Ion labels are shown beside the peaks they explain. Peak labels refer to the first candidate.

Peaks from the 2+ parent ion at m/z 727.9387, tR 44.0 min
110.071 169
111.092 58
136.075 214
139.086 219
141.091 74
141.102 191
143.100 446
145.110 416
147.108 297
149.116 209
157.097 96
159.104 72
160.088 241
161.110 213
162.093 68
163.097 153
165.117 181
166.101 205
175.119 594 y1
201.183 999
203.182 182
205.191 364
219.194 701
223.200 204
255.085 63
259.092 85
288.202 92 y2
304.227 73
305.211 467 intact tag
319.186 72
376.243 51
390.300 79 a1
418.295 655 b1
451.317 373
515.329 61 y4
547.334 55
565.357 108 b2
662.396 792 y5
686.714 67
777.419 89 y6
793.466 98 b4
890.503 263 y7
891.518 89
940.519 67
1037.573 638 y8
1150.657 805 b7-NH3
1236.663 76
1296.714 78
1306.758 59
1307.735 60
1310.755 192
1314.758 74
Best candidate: [+304.2054]-IFLDFLNIR
Estimated confidence: confident
Runners-up: n/a
Modified residues: an iTRAQ 8-plex tag on the N-terminus
Mass error: +2.0 ppm
Intensity explained: 39%
Bond coverage: 7 of 8
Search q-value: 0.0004
Precursor neutral mass: 1453.863 Da

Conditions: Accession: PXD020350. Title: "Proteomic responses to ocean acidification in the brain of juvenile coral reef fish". The biological material was derived from Acanthochromis polyacanthus. Sample details: material: whole brain; time: juvenile, 5 weeks old; extract: protein, tryptic peptides, SCX fractionated; mixed channels: control and elevated CO2 (short-term, long-term, inter-generational) for sensitive and tolerant parental phenotypes. Digestion enzyme: trypsin. The instrument used was Q Exactive HF.